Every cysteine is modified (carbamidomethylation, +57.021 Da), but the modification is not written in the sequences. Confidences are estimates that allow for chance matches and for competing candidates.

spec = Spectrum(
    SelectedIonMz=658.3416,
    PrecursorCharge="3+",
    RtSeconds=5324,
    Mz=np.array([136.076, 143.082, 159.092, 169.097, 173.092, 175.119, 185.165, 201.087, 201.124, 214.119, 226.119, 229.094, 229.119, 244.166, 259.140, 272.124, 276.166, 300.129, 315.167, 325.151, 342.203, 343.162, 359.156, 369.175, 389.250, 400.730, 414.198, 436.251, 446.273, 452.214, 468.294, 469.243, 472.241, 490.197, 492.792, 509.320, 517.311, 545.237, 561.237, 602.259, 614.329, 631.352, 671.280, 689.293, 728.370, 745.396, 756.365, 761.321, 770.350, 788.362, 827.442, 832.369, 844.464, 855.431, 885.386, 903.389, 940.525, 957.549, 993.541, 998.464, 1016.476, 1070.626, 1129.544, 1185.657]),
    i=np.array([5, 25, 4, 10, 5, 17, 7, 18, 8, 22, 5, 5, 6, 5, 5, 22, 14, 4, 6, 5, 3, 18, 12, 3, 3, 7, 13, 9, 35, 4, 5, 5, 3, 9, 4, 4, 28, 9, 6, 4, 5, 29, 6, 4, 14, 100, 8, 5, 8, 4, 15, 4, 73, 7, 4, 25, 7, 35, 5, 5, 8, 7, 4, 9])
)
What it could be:
- AAAEAMGSVDILVNNAGITR, high
Mods: none | Molecular formula: C82H141N25O29S | Error: -0.9 ppm | Intensity explained: 83% | Taxon: Paracoccus denitrificans | Precursor neutral mass: 1972.003 Da | Order not fixed by the main ion series: none
Interpreted peaks:
175.12	y1
276.17	y2
389.25	y3
446.27	y4
517.31	y5
631.35	y6
745.40	y7
844.46	y8
957.55	y9
1070.63	y10
1185.66	y11
143.08	b2
214.12	b3
343.16	b4
414.20	b5
545.24	b6
602.26	b7
689.29	b8
788.36	b9
903.39	b10
1016.48	b11
259.14	y2-NH3
614.33	y6-NH3
728.37	y7-NH3
827.44	y8-NH3
940.53	y9-NH3
325.15	b4-H2O
671.28	b8-H2O
770.35	b9-H2O
885.39	b10-H2O
998.46	b11-H2O
315.17	a4
173.09	int. AE-CO
201.09	int. AE
201.12	int. DI-CO
229.09	int. NN
229.12	int. DI
272.12	int. AAE
300.13	int. NNA
342.20	int. DIL
359.16	int. GSVD

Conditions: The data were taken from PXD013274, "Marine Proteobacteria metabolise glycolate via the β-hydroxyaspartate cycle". Sampled organism(s): Paracoccus denitrificans PD1222. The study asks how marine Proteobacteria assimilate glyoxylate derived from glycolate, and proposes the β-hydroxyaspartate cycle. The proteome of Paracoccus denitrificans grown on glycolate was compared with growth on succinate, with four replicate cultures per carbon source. Experimental condition: strain: PD1222; material: cells; time: mid-exponential phase; extract: SDS lysate, tryptic peptides (SP3). Protein cleavage by trypsin. These spectra were measured on Q Exactive.